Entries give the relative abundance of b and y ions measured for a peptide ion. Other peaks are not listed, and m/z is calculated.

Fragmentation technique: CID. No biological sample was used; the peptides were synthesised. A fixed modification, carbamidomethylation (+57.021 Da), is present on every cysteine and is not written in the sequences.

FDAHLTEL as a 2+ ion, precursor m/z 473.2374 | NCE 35
261.145/9 <y2>
263.103/13 <b2>
334.140/4 <b3>
342.190/21 <y6^2+>
343.169/6 <b6^2+>
362.192/7 <y3>
399.703/9 <y7^2+>
407.690/52 <b7^2+>
584.283/16 <b5>
612.335/2 <y5>
683.372/19 <y6>
685.330/38 <b6>
798.399/8 <y7>
814.373/100 <b7>

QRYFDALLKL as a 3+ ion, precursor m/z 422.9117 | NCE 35
132.102/6 <y1>
187.144/3 <y3^2+>
243.686/14 <y4^2+>
260.197/8 <y2>
279.205/12 <y5^2+>
285.167/2 <b2>
298.153/6 <b4^2+>
336.718/6 <y6^2+>
355.666/28 <b5^2+>
373.281/100 <y3>
391.185/40 <b6^2+>
410.252/2 <y7^2+>
448.230/26 <b3>
486.365/51 <y4>
491.784/1 <y8^2+>
504.269/6 <b8^2+>
557.402/29 <y5>
568.317/11 <b9^2+>
569.835/4 <y9^2+>
595.299/8 <b4>
672.429/8 <y6>
710.326/11 <b5>
781.363/16 <b6>
894.447/2 <b7>
1007.531/5 <b8>

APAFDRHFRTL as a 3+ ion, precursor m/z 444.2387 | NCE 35
169.097/9 <b2>
387.203/3 <b4>
415.243/23 <y6^2+>
472.757/6 <y7^2+>
502.230/3 <b5>
546.291/20 <y8^2+>
581.809/100 <y9^2+>
630.336/23 <y10^2+>

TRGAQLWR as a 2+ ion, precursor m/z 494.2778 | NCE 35
175.119/28 <y1>
258.156/13 <b2>
301.674/1 <y4^2+>
315.178/2 <b3>
361.198/12 <y2>
386.215/4 <b4>
407.222/4 <b7^2+>
443.754/14 <y7^2+>
474.282/12 <y3>
514.273/13 <b5>
602.341/12 <y4>
627.357/54 <b6>
673.378/11 <y5>
730.399/100 <y6>
813.437/58 <b7>

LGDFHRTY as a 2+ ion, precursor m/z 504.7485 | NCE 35
182.081/60 <y1>
283.129/60 <y2>
286.140/20 <b3>
362.182/30 <y5^2+>
414.212/60 <b7^2+>
419.696/40 <y6^2+>
439.230/40 <y3>
448.206/80 <y7^2+>
570.267/10 <b5>
576.289/30 <y4>
723.357/20 <y5>
726.368/70 <b6>
827.416/100 <b7>

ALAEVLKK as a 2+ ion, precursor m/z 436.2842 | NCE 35
147.113/4 <y1>
185.128/21 <b2>
256.166/6 <b3>
275.208/4 <y2>
344.224/28 <y6^2+>
363.231/1 <b7^2+>
385.208/4 <b4>
388.292/9 <y3>
400.766/26 <y7^2+>
484.277/7 <b5>
487.360/14 <y4>
597.361/8 <b6>
616.403/20 <y5>
687.440/100 <y6>
725.456/3 <b7>
800.524/1 <y7>

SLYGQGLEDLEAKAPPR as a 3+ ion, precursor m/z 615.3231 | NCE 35
201.123/3 <b2>
320.200/2 <y6^2+>
364.187/4 <b3>
369.224/2 <y3>
421.208/2 <b4>
440.262/2 <y4>
441.264/2 <y8^2+>
498.777/3 <y9^2+>
549.267/81 <b5>
563.299/7 <y10^2+>
606.288/3 <b6>
639.394/1 <y6>
648.351/20 <y12^2+>
712.381/9 <y13^2+>
740.891/52 <y14^2+>
822.423/100 <y15^2+>

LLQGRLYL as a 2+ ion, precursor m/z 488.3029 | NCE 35
227.175/33 <b2>
284.682/1 <b5^2+>
295.165/13 <y2>
341.224/6 <b6^2+>
355.234/20 <b3>
375.219/70 <y6^2+>
408.249/7 <y3>
412.255/3 <b4>
422.756/67 <b7^2+>
431.761/34 <y7^2+>
564.350/1 <y4>
568.357/6 <b5>
621.372/48 <y5>
681.441/14 <b6>
749.430/100 <y6>
844.504/24 <b7>
862.515/7 <y7>

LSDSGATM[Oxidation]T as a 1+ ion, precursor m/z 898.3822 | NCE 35
267.101/2 <y2>
368.149/21 <y3>
439.186/4 <y4>
460.204/2 <b5>
496.207/6 <y5>
531.241/10 <b6>
583.239/16 <y6>
632.289/27 <b7>
698.266/20 <y7>
779.324/100 <b8>
785.298/4 <y8>